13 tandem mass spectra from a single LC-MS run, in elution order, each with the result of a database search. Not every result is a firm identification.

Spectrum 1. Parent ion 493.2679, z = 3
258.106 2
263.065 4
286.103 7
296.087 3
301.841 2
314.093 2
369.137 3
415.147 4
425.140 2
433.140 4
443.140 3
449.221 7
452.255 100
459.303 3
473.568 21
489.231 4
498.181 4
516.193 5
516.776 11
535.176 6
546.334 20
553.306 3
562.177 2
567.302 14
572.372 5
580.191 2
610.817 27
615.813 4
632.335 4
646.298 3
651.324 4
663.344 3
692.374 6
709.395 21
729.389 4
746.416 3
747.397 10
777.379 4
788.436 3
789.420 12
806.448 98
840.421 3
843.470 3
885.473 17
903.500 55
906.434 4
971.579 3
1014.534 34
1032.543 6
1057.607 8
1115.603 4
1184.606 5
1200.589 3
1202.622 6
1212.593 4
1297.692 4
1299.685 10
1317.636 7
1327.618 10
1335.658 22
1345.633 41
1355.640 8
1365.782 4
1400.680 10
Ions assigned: no ion series assigned
Interpretation: unidentified

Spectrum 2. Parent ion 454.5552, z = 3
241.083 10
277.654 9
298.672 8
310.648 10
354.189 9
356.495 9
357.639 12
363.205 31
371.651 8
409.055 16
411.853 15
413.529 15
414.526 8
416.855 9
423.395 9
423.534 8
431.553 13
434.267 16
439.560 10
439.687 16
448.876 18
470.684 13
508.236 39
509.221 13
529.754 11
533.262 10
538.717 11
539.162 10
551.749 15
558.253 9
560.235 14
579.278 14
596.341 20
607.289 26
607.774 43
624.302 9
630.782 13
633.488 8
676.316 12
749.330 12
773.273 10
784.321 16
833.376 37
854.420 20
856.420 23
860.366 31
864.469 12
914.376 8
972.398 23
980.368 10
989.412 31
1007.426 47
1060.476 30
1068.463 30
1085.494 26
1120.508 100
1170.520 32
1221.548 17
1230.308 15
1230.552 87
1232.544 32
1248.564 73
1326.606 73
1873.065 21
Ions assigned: {"596.341": "y4", "298.672": "y4 2+", "854.420": "y6 +EE", "1007.426": "y7 +E[+23.9581]", "1120.508": "y8 +L", "1248.564": "y9 +Q", "508.236": "b4", "354.189": "y5-H2O 2+", "989.412": "y7-H2O", "551.749": "y8-H2O 2+", "1230.552": "y9-H2O", "1170.520": "b9-NH3", "448.876": "p-NH3 3+"}
Interpretation: LQLEEEQHRR, carrying an aluminium ion in place of three protons (+23.958 Da) at an undetermined site - strong
Taxon: Homo sapiens

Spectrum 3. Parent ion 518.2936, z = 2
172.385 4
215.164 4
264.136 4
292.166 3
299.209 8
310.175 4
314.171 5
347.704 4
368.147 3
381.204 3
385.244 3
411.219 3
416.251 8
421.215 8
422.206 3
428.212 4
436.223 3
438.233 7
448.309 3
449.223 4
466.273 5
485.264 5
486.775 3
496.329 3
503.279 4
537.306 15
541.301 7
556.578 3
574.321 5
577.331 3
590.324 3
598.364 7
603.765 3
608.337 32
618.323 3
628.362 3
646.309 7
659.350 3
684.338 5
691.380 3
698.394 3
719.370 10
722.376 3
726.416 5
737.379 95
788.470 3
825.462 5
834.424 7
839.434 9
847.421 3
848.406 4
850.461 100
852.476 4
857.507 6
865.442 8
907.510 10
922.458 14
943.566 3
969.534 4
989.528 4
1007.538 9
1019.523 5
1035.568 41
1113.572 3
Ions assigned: {"310.175": "y2 +YK", "438.233": "y3 +Q", "537.306": "y4 +V", "608.337": "y5 +A", "737.379": "y6 +E", "850.461": "y7 +L", "299.209": "b3 +GKL", "598.364": "b6 +EAV", "726.416": "b7 +Q", "292.166": "y2-H2O", "421.215": "y3-NH3", "719.370": "y6-H2O", "411.219": "b4-NH3", "314.171": "internal LEA", "428.212": "internal EAVQ"}
Interpretation: GKLEAVQYK - very strong
Backbone bonds with an ion: 6 of 8 | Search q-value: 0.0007 | Taxon: Homo sapiens

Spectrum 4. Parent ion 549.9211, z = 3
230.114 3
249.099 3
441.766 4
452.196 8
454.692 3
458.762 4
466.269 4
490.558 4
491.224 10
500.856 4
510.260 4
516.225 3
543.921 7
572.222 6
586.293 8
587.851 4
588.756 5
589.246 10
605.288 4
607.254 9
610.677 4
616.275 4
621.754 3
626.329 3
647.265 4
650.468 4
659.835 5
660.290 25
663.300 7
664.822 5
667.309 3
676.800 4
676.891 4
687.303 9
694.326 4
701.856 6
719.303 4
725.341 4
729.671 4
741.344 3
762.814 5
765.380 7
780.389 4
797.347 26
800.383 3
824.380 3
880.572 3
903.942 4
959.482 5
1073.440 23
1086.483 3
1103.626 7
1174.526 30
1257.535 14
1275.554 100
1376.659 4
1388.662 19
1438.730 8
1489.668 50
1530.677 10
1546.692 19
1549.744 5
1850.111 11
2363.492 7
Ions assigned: {"452.196": "y3 +NM[+31.9898]R", "589.246": "y4 +H", "660.290": "y5 +A", "797.347": "y6 +H", "1073.440": "y8 +FE", "1174.526": "y9 +T", "1275.554": "y10 +T", "1388.662": "y11 +I", "1489.668": "y12 +T", "1546.692": "y13 +G", "572.222": "y4-NH3", "454.692": "y7-H2O 2+", "1257.535": "y10-H2O", "543.921": "p-H2O 3+", "824.380": "p 2+"}
Interpretation: TGTITTFEHAHNM[+31.9898]R - strong
Backbone bonds with an ion: 10 of 13 | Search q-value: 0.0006 | Taxon: Homo sapiens

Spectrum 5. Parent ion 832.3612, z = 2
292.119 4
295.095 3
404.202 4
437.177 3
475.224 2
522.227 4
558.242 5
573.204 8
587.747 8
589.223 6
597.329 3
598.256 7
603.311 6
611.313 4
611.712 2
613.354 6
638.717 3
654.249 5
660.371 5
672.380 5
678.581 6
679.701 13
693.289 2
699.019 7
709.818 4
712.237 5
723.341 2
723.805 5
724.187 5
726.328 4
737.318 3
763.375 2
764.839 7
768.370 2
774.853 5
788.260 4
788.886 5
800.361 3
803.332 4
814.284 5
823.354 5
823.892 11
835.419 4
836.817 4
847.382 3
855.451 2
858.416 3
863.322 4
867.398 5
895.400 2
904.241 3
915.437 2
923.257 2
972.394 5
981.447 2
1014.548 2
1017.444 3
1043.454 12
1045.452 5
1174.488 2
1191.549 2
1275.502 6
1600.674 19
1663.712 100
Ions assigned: no ion series assigned
Interpretation: unidentified

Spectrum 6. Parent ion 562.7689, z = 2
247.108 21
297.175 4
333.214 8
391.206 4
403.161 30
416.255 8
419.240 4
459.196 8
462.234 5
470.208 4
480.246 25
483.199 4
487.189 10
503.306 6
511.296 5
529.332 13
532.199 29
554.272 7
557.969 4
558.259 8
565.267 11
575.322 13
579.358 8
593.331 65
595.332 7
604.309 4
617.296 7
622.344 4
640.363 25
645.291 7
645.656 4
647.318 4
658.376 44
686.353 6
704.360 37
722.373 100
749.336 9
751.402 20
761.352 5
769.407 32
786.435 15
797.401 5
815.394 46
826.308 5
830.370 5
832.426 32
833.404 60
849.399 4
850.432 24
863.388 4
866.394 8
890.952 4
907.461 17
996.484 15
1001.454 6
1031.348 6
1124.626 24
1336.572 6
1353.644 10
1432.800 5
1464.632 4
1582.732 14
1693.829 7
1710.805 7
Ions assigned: {"333.214": "y3 +SVK", "480.246": "y4 +M[+15.9949]", "593.331": "y5 +L", "297.175": "y5 2+", "722.373": "y6 +E", "850.432": "y7 +Q", "403.161": "b3 +[-18.0106]-EYQ", "532.199": "b4 +E", "645.291": "b5 +L", "462.234": "y4-H2O", "529.332": "y5-CH4SO", "575.322": "y5-H2O", "658.376": "y6-CH4SO", "704.360": "y6-H2O", "786.435": "y7-CH4SO", "832.426": "y7-H2O", "833.404": "y7-NH3", "996.484": "y8-NH3", "247.108": "a2", "617.296": "a5"}
Interpretation: [-18.0106]-EYQELM[+15.9949]SVK - moderate

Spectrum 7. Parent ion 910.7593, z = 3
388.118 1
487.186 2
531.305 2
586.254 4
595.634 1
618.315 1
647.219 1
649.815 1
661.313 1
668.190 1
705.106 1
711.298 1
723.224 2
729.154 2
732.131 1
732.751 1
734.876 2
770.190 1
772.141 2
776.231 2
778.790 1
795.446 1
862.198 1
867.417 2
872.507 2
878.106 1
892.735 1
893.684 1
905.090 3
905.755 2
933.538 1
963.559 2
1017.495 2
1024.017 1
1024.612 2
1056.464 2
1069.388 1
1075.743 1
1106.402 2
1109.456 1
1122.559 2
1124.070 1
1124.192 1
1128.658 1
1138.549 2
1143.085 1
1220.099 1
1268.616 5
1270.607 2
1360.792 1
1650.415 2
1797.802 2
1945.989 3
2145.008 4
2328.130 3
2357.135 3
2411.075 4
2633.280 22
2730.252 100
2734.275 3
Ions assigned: {"933.538": "y10", "531.305": "y11 2+ +Q", "795.446": "y16 2+", "2145.008": "y21", "1122.559": "y22 2+ +V", "1268.616": "y24 2+ +YE", "487.186": "b4", "586.254": "b5 +V", "778.790": "b14 2+", "1945.989": "y20-H3PO4", "1024.017": "y21-H3PO4 2+", "878.106": "p-H3PO4 3+", "905.090": "p-NH3 3+", "2730.252": "p"}
Interpretation: GHYEVTGS[+79.9663]DDETGKLQGSGVSLASKK - weak; or GHYEVT[+79.9663]GSDDETGKLQGSGVSLASKK - very weak
Taxon: Homo sapiens

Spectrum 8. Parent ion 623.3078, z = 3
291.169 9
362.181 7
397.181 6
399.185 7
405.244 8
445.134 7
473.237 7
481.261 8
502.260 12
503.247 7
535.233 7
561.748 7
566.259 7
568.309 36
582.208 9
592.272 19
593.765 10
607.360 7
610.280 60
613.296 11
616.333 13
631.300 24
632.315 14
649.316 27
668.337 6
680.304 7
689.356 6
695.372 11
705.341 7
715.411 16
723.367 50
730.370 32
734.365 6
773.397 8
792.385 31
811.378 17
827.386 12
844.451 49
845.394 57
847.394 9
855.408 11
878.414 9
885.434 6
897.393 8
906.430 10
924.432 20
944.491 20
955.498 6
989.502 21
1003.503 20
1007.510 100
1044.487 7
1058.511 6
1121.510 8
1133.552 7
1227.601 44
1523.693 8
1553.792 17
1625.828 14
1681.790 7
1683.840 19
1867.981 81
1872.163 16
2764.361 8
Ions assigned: {"291.169": "y3 +SGK", "502.260": "y5 +T[-18.0106]Q", "631.300": "y6 +E", "730.370": "y7 +V", "845.394": "y8 +D", "1058.511": "y10 +NV", "610.280": "b5", "723.367": "b6 +I", "362.181": "b6 2+", "924.432": "b8 +SN", "613.296": "y6-H2O", "827.386": "y8-H2O", "592.272": "b5-H2O", "792.385": "b7-H2O", "906.430": "b8-H2O", "503.247": "b9-H2O 2+", "1121.510": "b10-NH3", "695.372": "a6"}
Interpretation: HELTEISNVDVET[-18.0106]QSGK - moderate; or HELTEISNVDVETQS[-18.0106]GK - very weak; or HELTEISNVDVE[-18.0106]TQSGK - very weak
Taxon: Homo sapiens

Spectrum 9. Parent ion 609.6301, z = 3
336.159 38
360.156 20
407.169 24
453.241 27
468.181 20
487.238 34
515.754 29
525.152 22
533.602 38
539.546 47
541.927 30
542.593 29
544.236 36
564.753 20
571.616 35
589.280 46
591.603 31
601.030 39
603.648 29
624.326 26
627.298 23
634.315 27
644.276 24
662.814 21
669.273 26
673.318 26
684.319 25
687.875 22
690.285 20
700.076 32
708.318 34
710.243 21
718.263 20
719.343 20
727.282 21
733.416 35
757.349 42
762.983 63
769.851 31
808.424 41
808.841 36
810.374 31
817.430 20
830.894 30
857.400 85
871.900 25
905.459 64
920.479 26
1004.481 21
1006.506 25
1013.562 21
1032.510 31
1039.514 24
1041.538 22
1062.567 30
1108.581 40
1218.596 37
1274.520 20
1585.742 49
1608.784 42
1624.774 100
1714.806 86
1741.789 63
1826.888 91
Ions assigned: {"624.326": "y6", "808.424": "y8 +PS", "905.459": "y9 +P", "453.241": "y9 2+", "1006.506": "y10 +T", "673.318": "y13 2+ +DHS", "757.349": "y15 2+ +E[-18.0106]G", "857.400": "y17 2+ +SL", "719.343": "b14 2+", "1608.784": "y16-H2O", "1826.888": "p"}
Interpretation: LSLE[-18.0106]GDHSTPPSAYGSVK - very weak; or LSLEGD[-18.0106]HSTPPSAYGSVK - very weak

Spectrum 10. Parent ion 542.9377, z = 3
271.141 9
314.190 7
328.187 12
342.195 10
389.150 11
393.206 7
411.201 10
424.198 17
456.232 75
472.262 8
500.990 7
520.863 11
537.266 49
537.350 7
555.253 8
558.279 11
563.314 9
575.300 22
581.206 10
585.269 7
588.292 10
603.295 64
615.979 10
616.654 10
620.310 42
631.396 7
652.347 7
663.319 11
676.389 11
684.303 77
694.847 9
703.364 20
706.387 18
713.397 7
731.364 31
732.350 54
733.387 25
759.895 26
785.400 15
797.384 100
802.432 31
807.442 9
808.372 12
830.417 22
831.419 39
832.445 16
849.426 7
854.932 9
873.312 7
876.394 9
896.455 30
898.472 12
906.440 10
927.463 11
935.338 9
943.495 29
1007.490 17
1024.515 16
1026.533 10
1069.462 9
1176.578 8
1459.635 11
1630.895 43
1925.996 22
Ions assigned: {"537.266": "y4", "684.303": "y5 +M[+15.9949]", "797.384": "y6 +L", "896.455": "y7 +V", "1024.515": "y8 +Q", "342.195": "b3 +RGQ", "456.232": "b4 +N", "603.295": "b5 +F", "731.364": "b6 +Q", "830.417": "b7 +V", "943.495": "b8 +L", "472.262": "b8 2+", "733.387": "y6-CH4SO", "1007.490": "y8-NH3", "732.350": "b12-NH3 2+", "314.190": "a3", "575.300": "a5", "703.364": "a6", "802.432": "a7"}
Interpretation: RGQNFQVLM[+15.9949]IM[+31.9898]NK - strong
Backbone bonds with an ion: 7 of 12 | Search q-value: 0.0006 | Taxon: Homo sapiens

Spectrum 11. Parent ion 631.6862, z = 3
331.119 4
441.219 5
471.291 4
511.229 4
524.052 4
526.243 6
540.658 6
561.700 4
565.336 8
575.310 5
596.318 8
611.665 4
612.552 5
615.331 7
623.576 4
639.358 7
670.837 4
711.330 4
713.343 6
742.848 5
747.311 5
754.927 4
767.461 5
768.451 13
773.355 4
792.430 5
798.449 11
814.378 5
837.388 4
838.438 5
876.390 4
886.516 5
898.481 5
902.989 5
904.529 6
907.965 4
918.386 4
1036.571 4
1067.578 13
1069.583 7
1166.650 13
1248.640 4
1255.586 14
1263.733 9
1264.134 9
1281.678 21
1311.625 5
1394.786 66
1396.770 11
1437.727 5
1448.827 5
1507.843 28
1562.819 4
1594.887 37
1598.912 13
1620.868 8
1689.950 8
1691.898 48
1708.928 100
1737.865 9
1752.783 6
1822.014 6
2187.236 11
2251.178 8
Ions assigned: no ion series assigned
Interpretation: unassigned

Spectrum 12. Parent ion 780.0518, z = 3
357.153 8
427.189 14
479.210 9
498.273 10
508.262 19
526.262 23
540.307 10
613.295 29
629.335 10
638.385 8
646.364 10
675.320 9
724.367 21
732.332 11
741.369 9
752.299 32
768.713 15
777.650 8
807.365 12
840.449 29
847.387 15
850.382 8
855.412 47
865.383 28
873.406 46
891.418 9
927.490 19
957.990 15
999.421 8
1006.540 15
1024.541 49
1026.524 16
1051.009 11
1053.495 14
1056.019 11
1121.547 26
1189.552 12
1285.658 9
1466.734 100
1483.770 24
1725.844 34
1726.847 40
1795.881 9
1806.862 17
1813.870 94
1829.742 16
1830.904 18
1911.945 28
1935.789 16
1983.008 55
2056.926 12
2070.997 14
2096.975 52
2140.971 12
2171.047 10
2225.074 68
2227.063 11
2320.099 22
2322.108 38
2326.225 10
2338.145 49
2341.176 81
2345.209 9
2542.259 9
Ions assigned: no ion series assigned
Interpretation: no reliable match

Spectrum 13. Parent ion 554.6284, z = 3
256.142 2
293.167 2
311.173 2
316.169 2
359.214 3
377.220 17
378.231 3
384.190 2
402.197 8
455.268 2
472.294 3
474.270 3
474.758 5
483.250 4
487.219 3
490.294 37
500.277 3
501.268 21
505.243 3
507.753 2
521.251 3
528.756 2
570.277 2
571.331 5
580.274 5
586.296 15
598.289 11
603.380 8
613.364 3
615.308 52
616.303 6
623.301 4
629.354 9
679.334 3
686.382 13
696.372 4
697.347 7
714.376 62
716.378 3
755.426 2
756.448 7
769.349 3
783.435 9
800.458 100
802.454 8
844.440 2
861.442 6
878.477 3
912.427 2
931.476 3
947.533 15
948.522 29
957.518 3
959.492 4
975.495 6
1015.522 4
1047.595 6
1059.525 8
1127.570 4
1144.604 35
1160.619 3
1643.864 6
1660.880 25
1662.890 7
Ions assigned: {"377.220": "y3 +TTR", "490.294": "y4 +L", "603.380": "y5 +I", "948.522": "y8 +FN[-17.0265]T", "474.758": "y8 2+", "1047.595": "y9 +V", "402.197": "b4", "501.268": "b5 +V", "615.308": "b6 +N", "714.376": "b7 +V", "861.442": "b8 +F", "1059.525": "b10 +N[-17.0265]T", "472.294": "y4-H2O", "783.435": "y7-H2O", "931.476": "y8-NH3", "1144.604": "y10-NH3", "384.190": "b4-H2O", "483.250": "b5-H2O", "598.289": "b6-NH3", "696.372": "b7-H2O", "697.347": "b7-NH3", "521.251": "b10-H2O 2+", "686.382": "a7"}
Interpretation: KGTDVNVFN[-17.0265]TILTTR - weak

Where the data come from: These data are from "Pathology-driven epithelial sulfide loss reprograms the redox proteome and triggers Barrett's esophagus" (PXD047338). Source species: Homo sapiens. Conditions of this sample: material: esophageal biopsy. Proteolysis: trypsin. The instrument used was timsTOF Pro 2.